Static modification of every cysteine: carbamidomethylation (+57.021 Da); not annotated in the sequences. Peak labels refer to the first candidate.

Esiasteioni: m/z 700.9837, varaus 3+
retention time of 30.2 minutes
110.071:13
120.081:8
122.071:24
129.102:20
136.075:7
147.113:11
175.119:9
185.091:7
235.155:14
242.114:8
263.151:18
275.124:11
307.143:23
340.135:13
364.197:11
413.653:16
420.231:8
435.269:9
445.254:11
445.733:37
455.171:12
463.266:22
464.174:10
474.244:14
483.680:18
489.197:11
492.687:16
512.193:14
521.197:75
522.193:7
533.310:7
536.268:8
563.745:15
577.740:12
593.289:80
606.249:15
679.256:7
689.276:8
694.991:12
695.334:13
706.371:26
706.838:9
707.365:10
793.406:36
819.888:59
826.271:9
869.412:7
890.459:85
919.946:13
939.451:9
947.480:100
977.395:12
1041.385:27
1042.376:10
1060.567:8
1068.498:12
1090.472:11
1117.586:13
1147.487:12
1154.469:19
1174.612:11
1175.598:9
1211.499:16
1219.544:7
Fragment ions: y9 = 947.480 | y8 = 890.459 | y5 = 593.289 | b9(2+) = 521.197 | y8(2+) = 445.733 | y7 = 793.406 | b9 = 1041.385 | y6 = 706.371 | b10 = 1154.469 | b8-H2O(2+) = 483.680 | b6(2+) = 413.653 | b8(2+) = 492.687 | b11 = 1211.499 | b11(2+) = 606.249 | b9-H2O(2+) = 512.193 | y9(2+) = 474.244 | y11 = 1117.586 | imm H = 110.071 | b5(2+) = 340.135 | b7-H2O(2+) = 455.171 | b10(2+) = 577.740 | b9-CH4SO = 977.395 | b2 = 275.124 | b10-CH4SO = 1090.472 | y12 = 1174.612 | b7(2+) = 464.174 | y1 = 175.119 | internal GPS = 242.114 | y4 = 536.268 | y10 = 1060.567 | internal PS = 185.091 | b5 = 679.256
Matches:
- HHQM(+15.99)EM(+15.99)TGGLGPSIGMVMR - 0.99
Mods: oxidation on M4 and oxidation on M6; Calculated monoisotopic mass: 2099.9373 Da; Intensity explained: 64%; Bond coverage: 13 of 18; Observed mass: 2099.929 Da; Order not shown by the fragments: Q3-E5, M16-M18

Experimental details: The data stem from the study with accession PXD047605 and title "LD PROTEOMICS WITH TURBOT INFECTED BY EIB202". Sample source (organism): Scophthalmus maximus. Sample details: material: liver lipid droplets; time: 48 hours post-injection; treatment: PBS injection (control). Digestion enzyme: trypsin. Spectra were acquired by HCD fragmentation; the instrument was Q Exactive HF.